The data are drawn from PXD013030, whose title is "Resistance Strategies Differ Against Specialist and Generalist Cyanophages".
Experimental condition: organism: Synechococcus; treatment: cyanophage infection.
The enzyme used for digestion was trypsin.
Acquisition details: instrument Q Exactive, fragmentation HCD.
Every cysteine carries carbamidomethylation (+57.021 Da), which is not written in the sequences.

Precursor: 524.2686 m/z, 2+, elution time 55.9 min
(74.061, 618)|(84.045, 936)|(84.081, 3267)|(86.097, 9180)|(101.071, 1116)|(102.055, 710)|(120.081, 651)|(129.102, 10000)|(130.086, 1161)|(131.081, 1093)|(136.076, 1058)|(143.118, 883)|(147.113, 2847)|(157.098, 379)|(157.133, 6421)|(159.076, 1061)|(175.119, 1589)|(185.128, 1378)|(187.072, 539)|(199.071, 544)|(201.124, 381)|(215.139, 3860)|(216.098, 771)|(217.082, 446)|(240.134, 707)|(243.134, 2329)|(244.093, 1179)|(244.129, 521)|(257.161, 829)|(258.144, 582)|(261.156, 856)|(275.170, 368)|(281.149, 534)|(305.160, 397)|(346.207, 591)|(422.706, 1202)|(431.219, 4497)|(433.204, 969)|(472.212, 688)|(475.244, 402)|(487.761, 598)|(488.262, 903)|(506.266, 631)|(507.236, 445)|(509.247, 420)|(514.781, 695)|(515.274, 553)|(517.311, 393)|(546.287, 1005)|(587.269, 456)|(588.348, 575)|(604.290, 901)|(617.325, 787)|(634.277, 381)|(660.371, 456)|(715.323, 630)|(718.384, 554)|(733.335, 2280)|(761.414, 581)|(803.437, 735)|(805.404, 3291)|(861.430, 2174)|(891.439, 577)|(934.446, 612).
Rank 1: LESTALGDGGK
Estimated confidence: 99%
Mods: none
Chemical formula: C43H74N12O18
Calculated monoisotopic mass: 1046.5244 Da
Precursor mass error: -1.7 ppm
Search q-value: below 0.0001
Precursor neutral mass: 1046.523 Da
Residues whose order the peaks leave open: S3-T4, G7-D8
Labelled peaks: 74.061 [immonium T] | 84.045 [immonium E-H2O] | 84.081 [immonium K-NH3] | 86.097 [immonium L/I] | 102.055 [immonium E] | 129.102 [y1-H2O] | 130.086 [y1-NH3] | 147.113 [y1] | 215.139 [a2] | 243.134 [b2] | 244.129 [y3-NH3] | 261.156 [y3] | 433.204 [y5] | 546.287 [y6] | 617.325 [y7] | 805.404 [y9] | 934.446 [y10]